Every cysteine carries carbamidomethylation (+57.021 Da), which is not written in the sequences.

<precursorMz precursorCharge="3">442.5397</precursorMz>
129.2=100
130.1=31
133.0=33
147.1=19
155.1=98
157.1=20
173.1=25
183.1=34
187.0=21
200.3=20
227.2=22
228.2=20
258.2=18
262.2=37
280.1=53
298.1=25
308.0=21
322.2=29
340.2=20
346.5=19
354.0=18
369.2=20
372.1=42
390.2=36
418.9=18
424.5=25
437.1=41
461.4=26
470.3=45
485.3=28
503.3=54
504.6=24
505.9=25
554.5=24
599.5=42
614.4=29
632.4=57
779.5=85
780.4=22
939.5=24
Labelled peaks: 129.2 = y1-H2O, 147.1 = y1, 173.1 = a2, 183.1 = b2-H2O, 262.2 = y2, 298.1 = b3-H2O, 369.2 = b4-H2O, 390.2 = y3 or y6++, 461.4 = y7-H2O++, 470.3 = y7++, 485.3 = y4-H2O, 503.3 = y4, 505.9 = y8++, 554.5 = y9-H2O++, 614.4 = y5-H2O, 632.4 = y5, 779.5 = y6, 780.4 = y6 M+1, 939.5 = y7
Leading candidate: EADACFEIKDK 99%
Mods: only the fixed ones
Elemental formula: C56H88N14O21S
Explained intensity: 53%
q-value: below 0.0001
Order not shown by the fragments: E1-D3, I8-K9

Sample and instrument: Sample from Arabidopsis thaliana. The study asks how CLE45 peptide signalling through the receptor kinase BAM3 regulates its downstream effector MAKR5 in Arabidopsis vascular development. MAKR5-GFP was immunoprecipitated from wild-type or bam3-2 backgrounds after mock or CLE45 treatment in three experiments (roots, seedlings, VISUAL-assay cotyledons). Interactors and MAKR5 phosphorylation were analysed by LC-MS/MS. Anti-GFP immunoprecipitation of MAKR5-GFP, SDS-PAGE, in-gel trypsin digestion (5 lane slices for shotgun, or MAKR5 band for phospho analysis); nano-LC C18 on an Orbitrap Fusion, DDA top speed, HCD, ion-trap MS2. enzyme=trypsin. The instrument in this experiment was Orbitrap Fusion. Low-resolution MS/MS; allow 0.5 m/z on fragment masses.